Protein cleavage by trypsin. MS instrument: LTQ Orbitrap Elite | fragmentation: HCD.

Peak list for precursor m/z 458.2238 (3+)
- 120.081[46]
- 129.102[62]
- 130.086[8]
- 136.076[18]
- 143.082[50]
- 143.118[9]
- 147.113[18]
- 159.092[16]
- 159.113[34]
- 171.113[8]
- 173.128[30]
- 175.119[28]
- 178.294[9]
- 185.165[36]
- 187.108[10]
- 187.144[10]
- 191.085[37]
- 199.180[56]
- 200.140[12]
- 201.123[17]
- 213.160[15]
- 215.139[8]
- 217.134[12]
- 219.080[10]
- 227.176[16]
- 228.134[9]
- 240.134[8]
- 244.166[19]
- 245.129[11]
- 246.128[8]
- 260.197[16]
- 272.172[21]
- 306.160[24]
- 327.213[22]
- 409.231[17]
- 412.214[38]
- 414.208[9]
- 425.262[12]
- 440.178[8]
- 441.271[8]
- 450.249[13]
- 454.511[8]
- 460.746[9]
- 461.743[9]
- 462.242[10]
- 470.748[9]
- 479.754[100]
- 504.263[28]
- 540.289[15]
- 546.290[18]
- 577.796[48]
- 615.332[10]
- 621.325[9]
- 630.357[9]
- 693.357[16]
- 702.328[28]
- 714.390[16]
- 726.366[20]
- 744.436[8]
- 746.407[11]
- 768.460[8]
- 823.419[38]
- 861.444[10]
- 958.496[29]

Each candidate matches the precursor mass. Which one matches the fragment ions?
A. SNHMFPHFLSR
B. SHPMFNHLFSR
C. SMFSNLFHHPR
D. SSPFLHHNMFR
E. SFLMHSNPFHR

The answer is SMFSNLFHHPR, option C.

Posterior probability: 99%
What each peak is: {"175.119": "y1", "272.172": "y2", "409.231": "y3", "546.290": "y4", "693.357": "y5", "460.746": "y7++", "504.263": "y8++", "577.796": "y9++", "219.080": "b2", "191.085": "a2", "120.081": "imm. F"}